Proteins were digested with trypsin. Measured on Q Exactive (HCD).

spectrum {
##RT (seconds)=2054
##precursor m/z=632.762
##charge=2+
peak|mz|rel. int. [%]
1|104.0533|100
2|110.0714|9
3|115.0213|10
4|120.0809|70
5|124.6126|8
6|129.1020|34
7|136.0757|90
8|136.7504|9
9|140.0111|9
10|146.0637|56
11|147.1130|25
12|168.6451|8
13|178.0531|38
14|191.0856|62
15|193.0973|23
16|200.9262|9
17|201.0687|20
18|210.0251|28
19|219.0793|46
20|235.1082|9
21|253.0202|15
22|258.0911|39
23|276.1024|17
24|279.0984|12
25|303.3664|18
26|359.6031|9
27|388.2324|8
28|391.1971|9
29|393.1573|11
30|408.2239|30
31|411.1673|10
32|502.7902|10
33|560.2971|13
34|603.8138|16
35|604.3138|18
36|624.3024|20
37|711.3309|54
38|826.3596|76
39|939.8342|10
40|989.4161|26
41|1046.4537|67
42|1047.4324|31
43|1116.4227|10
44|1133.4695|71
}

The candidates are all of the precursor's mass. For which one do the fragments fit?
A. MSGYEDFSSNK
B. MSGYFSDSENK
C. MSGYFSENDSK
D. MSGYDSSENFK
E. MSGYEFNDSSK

D: MSGYDSSENFK. b and y ion matches: 7 for A, 7 for B, 7 for C, 10 for D and 7 for E.

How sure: near certain, 99%
Annotated peaks: 104.05 = M immonium, 136.08 = Y immonium, 826.36 = y7, 1133.47 = y10, 120.08 = F immonium, 1046.45 = y9, 191.09 = a2, 711.33 = y6, 219.08 = b2, 258.09 = b3-H2O, 129.10 = y1-H2O, 408.22 = y3, 989.42 = y8, 147.11 = y1, 624.30 = y5, 201.07 = b2-H2O, 276.10 = b3, 279.10 = int. YD, 391.20 = y3-NH3